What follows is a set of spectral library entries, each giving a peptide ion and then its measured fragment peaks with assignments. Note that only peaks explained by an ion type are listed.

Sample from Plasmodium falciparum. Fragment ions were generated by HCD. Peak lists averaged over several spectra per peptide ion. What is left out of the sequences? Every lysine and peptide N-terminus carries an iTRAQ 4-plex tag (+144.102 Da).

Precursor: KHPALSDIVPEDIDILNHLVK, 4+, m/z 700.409
<peaks>
(110.071, 5.1) <imm(H)>;
(141.102, 1.9) <int(PA-CO)>;
(145.109, 3.6) <cleaved tag>;
(169.097, 2.3) <int(PA)>;
(199.108, 3.6) <int(PE-CO)>;
(201.124, 4.4) <int(LS)>;
(227.103, 5.2) <int(PE)>;
(229.119, 1.9) <int(DI)>;
(277.686, 1.9) <b(2)^2>;
(291.215, 22.8) <y(1)>;
(316.151, 2.3) <int(LSD)>;
(320.717, 1.8) <y(4)^2>;
(326.213, 1.7) <b(3)^2>;
(342.130, 11.6) <int(PED)>;
(361.732, 14.7) <b(4)^2>;
(390.284, 18.9) <y(2)>;
(417.307, 1.7) <b(1)>;
(418.274, 6.6) <b(5)^2>;
(452.785, 5.3) <b(6)-H2O^2>;
(455.214, 2.1) <int(PEDI)>;
(461.790, 1.9) <b(6)^2>;
(484.241, 4.4) <int(PALSD)>;
(490.823, 3.9) <y(7)^2>;
(503.368, 13.5) <y(3)>;
(510.298, 6.4) <b(7)-H2O^2>;
(517.297, 5.6) <y(12)^3>;
(519.304, 100.0) <b(7)^2>;
(526.371, 2.8) <a(2)>;
(548.338, 2.0) <y(8)^2>;
(554.367, 14.0) <b(2)>;
(570.242, 14.7) <int(PEDID)>;
(575.846, 22.4) <b(8)^2>;
(604.880, 3.3) <y(9)^2>;
(625.380, 10.3) <b(9)^2>;
(640.428, 10.0) <y(4)>;
(662.393, 4.8) <y(10)^2>;
(683.325, 2.4) <int(PEDIDI)>;
(722.457, 1.7) <b(4)>;
(726.915, 2.4) <y(11)^2>;
(754.471, 8.1) <y(5)>;
(766.930, 2.8) <y(12)-NH3^2>;
(775.440, 23.2) <y(12)^2>;
(824.975, 3.5) <y(13)^2>;
(867.555, 6.4) <y(6)>;
(909.997, 2.6) <b(14)^2>;
(980.639, 2.1) <y(7)>;
(1037.601, 3.5) <b(7)>;
(1095.667, 2.1) <y(8)>;
(1249.755, 2.0) <b(9)>
</peaks>
How sure: 99%

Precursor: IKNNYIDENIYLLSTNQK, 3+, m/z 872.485
<peaks>
(136.076, 18.2) <imm(Y)>;
(145.108, 19.2) <cleaved tag>;
(258.193, 9.5) <b(1)>;
(291.216, 32.8) <y(1)>;
(379.743, 8.6) <b(4)^2>;
(461.275, 26.4) <b(5)^2>;
(517.815, 11.5) <b(6)^2>;
(533.313, 11.2) <y(3)>;
(575.331, 47.7) <b(7)^2>;
(634.366, 13.8) <y(4)>;
(639.856, 28.8) <b(8)^2>;
(688.360, 10.0) <b(9)-NH3^2>;
(696.873, 100.0) <b(9)^2>;
(721.398, 40.4) <y(5)>;
(753.416, 34.8) <b(10)^2>;
(834.482, 32.2) <y(6)>;
(835.475, 10.9) <y(6) 13C>;
(947.566, 15.4) <y(7)>;
(1110.630, 16.4) <y(8)>
</peaks>
How sure: 99%

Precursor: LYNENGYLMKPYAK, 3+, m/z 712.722
<peaks>
(136.076, 40.7) <imm(Y)>;
(145.108, 79.6) <cleaved tag>;
(216.098, 3.0) <int(NE-CO)>;
(226.083, 3.7) <int(NE-H2O)>;
(230.198, 15.2) <a(1)>;
(244.093, 5.3) <int(NE)>;
(258.193, 22.1) <b(1)>;
(278.114, 6.1) <int(YN)>;
(291.215, 64.8) <y(1)>;
(335.137, 12.3) <int(NGY)>;
(362.253, 41.1) <y(2)>;
(404.245, 5.7) <int(MK)>;
(421.257, 6.9) <b(2)>;
(447.788, 10.9) <y(5)^2>;
(507.304, 3.2) <a(3)>;
(513.308, 6.9) <y(6)^2>;
(517.332, 3.9) <int(LMK)>;
(525.316, 15.1) <y(3)>;
(535.301, 13.2) <b(3)>;
(569.851, 6.7) <y(7)^2>;
(604.361, 4.0) <y(4)-H2O>;
(622.370, 100.0) <y(4)>;
(636.349, 3.7) <a(4)>;
(664.343, 12.6) <b(4)>;
(679.893, 5.0) <y(9)^2>;
(736.915, 5.9) <y(10)^2>;
(737.415, 6.9) <y(10)^2 13C>;
(757.902, 9.7) <b(10)^2>;
(778.388, 6.4) <b(5)>;
(792.928, 2.2) <y(11)-NH3^2>;
(801.437, 4.4) <y(11)^2>;
(835.408, 17.5) <b(6)>;
(894.567, 12.6) <y(5)>;
(939.988, 8.2) <y(13)^2>;
(970.477, 7.4) <a(7)>;
(998.470, 10.8) <b(7)>;
(1025.609, 8.0) <y(6)>;
(1094.536, 3.3) <b(8)-NH3>;
(1111.555, 5.3) <b(8)>;
(1138.694, 5.2) <y(7)>
</peaks>
How sure: 99%

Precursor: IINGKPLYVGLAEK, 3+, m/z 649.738
<peaks>
(136.076, 23.3) <imm(Y)>;
(143.118, 4.7) <int(GL-CO)>;
(145.109, 94.8) <cleaved tag>;
(171.113, 4.4) <int(GL)>;
(183.149, 8.1) <int(PL-CO)>;
(211.144, 9.0) <int(PL)>;
(228.134, 5.0) <int(IN)>;
(230.198, 15.0) <a(1)>;
(258.194, 28.1) <b(1)>;
(291.215, 100.0) <y(1)>;
(330.226, 11.8) <int(GK)>;
(371.279, 5.8) <b(2)>;
(374.208, 5.4) <int(PLY)>;
(402.247, 22.3) <y(2)-H2O>;
(407.773, 35.8) <b(5)^2>;
(420.258, 28.9) <y(2)>;
(444.267, 11.6) <int(NGK)>;
(456.300, 5.0) <b(6)^2>;
(485.321, 14.1) <b(3)>;
(491.296, 34.8) <y(3)>;
(512.841, 27.4) <b(7)^2>;
(542.342, 5.0) <b(4)>;
(557.353, 15.9) <int(INGK)>;
(594.374, 23.2) <b(8)^2>;
(604.380, 11.5) <y(4)>;
(643.909, 15.7) <b(9)^2>;
(661.402, 46.6) <y(5)>;
(672.419, 14.2) <b(10)^2>;
(731.950, 9.5) <y(11)^2>;
(760.470, 20.5) <y(6)>;
(788.968, 7.6) <y(12)^2>;
(789.471, 11.6) <y(12)^2 13C>;
(814.541, 10.3) <b(5)>;
(845.512, 16.1) <y(13)^2>;
(923.534, 13.9) <y(7)>;
(1133.671, 15.6) <y(9)>
</peaks>
How sure: 99%

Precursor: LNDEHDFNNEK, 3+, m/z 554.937
<peaks>
(110.071, 100.0) <imm(H)>;
(145.108, 34.4) <cleaved tag>;
(230.198, 6.4) <a(1)>;
(249.098, 12.0) <int(EH-H2O)>;
(253.093, 14.0) <int(HD)>;
(258.193, 8.4) <b(1)>;
(262.119, 3.3) <int(FN)>;
(267.109, 10.9) <int(EH)>;
(291.215, 69.6) <y(1)>;
(364.125, 7.2) <int(DEH-H2O)>;
(368.181, 4.1) <b(5)-H2O^2>;
(372.237, 7.6) <b(2)>;
(377.186, 33.4) <b(5)^2>;
(382.134, 6.7) <int(DEH)>;
(402.247, 20.5) <y(2)-H2O>;
(420.258, 21.8) <y(2)>;
(425.695, 6.1) <b(6)-H2O^2>;
(434.700, 91.0) <b(6)^2>;
(487.264, 82.9) <b(3)>;
(508.236, 7.0) <b(7)^2>;
(517.274, 6.8) <y(3)-NH3>;
(524.253, 5.9) <y(7)^2>;
(534.301, 25.9) <y(3)>;
(548.932, 8.5) <precursor-H2O^3>;
(549.264, 22.8) <precursor-NH3^3>;
(565.255, 7.3) <b(8)^2>;
(580.266, 4.8) <y(8)-NH3^2>;
(588.312, 9.5) <a(4)>;
(616.307, 64.4) <b(4)>;
(631.318, 11.6) <y(4)-NH3>;
(648.344, 25.7) <y(4)>;
(725.371, 2.5) <a(5)>;
(753.366, 3.2) <b(5)>;
(778.387, 5.5) <y(5)-NH3>;
(795.413, 16.6) <y(5)>;
(868.394, 5.0) <b(6)>;
(893.415, 5.5) <y(6)-NH3>;
(910.440, 12.3) <y(6)>
</peaks>
How sure: 99%